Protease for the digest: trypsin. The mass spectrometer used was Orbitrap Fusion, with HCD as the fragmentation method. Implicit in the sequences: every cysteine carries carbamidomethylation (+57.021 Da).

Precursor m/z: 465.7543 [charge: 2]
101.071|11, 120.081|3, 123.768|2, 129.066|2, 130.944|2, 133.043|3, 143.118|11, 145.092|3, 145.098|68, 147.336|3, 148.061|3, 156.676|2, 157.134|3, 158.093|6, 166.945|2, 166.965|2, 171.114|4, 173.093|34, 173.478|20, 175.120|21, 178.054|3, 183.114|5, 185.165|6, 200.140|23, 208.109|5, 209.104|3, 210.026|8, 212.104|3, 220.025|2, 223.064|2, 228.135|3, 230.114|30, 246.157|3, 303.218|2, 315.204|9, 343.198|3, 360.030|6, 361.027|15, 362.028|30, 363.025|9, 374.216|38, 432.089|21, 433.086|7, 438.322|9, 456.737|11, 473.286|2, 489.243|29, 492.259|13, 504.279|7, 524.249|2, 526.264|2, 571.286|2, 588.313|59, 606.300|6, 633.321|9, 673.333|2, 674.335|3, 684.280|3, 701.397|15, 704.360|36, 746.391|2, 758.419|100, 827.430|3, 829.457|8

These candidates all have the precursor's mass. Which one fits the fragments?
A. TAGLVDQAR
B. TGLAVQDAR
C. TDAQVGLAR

A. The counts of b and y ions that match are 11 for A, 6 for B and 3 for C.

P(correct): 99%
Explained peaks:
y7: 758.419
a2: 145.098
y5: 588.313
y3: 374.216
b2: 173.093
b3: 230.114
y4: 489.243
y1: 175.120
y6: 701.397
internal GL-CO: 143.118
imm Q: 101.071
a4: 315.204
y8: 829.457
y1-NH3: 158.093
internal GL: 171.114
b3-H2O: 212.104
y2: 246.157
b4: 343.198
y5-NH3: 571.286
internal AG: 129.066